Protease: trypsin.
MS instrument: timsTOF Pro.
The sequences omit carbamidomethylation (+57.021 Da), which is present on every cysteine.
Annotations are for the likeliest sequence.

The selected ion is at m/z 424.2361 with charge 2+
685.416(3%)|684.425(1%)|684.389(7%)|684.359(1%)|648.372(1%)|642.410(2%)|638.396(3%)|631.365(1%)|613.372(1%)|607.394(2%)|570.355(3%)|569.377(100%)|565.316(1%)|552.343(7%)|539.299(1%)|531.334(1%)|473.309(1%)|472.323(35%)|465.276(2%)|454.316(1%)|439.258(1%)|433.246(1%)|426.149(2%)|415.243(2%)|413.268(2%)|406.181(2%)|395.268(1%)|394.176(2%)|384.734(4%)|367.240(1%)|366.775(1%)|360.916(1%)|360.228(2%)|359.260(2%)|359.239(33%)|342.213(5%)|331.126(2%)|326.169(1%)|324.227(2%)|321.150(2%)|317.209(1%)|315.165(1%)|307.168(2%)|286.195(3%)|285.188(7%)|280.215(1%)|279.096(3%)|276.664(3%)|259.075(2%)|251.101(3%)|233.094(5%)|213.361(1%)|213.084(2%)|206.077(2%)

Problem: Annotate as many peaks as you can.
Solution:
mz,ion
359.24,y3 +LAR
472.32,y4 +I
569.38,y5 +P
285.19,y5^2
279.10,b2 +YD
342.21,y3-17
454.32,y4-18
552.34,y5-17
251.10,a2
213.08,int. DP
324.23,int. PIL
326.17,int. DPI

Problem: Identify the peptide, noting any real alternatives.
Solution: YDPILAR
Confidence: high

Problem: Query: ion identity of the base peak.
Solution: The peak at m/z 569.377 is y5: the last 5 residues (PILAR), charge 1+.

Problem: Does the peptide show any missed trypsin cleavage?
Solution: It has none.

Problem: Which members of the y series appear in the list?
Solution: y3, y4 and y5.